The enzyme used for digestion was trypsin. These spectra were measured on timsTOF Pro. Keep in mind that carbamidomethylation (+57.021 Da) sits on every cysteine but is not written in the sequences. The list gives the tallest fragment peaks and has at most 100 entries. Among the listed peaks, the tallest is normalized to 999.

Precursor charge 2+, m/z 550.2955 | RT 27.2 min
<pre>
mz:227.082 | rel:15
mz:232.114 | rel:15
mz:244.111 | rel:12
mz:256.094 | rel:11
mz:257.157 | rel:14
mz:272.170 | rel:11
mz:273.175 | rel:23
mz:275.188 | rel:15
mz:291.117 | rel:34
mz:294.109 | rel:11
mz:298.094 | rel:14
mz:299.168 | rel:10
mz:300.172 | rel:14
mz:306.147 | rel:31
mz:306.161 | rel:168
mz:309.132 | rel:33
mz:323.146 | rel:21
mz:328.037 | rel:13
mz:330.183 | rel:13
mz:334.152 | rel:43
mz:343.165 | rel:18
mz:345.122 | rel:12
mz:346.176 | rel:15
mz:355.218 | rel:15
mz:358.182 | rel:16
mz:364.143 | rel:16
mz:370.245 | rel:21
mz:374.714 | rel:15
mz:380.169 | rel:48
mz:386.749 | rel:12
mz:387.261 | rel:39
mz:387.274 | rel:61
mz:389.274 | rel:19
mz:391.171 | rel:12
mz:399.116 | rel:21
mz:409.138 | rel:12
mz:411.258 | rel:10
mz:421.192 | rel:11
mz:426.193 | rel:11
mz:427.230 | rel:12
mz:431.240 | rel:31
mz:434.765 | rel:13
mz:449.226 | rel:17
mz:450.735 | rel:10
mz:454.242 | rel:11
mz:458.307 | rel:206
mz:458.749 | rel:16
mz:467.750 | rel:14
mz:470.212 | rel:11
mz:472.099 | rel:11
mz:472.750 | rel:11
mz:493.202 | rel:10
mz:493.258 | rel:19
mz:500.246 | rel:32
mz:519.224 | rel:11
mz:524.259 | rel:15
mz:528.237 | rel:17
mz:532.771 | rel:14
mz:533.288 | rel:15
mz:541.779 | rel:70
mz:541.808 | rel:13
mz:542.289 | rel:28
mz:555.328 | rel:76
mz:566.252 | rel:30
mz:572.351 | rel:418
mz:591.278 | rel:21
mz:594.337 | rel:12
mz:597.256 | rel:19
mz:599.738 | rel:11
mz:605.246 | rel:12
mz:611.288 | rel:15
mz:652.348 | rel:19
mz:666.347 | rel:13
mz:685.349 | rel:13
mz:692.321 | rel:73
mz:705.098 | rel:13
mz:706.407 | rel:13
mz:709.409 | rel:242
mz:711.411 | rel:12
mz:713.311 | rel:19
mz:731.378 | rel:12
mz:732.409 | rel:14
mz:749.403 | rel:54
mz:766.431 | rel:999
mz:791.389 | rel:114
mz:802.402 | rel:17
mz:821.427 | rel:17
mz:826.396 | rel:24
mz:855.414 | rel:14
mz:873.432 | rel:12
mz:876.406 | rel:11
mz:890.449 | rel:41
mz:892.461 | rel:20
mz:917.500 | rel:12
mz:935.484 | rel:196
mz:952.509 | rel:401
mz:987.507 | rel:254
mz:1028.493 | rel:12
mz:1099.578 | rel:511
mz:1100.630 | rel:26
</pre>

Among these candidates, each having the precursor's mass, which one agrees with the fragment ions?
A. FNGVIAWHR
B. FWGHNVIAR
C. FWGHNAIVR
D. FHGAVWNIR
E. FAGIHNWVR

Answer C: FWGHNAIVR. In terms of matched b and y ions, the counts are 1 for A, 8 for B, 11 for C, 1 for D and 2 for E.

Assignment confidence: secure, 99%
Marked peaks: 387.274 y3+, 458.307 y4+, 572.351 y5+, 709.409 y6+, 766.431 y7+, 952.509 y8+, 334.152 b2+, 391.171 b3+, 528.237 b4+, 713.311 b6+, 826.396 b7+, 257.157 y2-NH3+, 370.245 y3-NH3+, 555.328 y5-NH3+, 749.403 y7-NH3+, 935.484 y8-NH3+, 306.161 a2+, 541.779 prec-NH3++, 1099.578 prec+, 299.168 internal NAI, 309.132 internal GHN, 323.146 internal HNA, 380.169 internal GHNA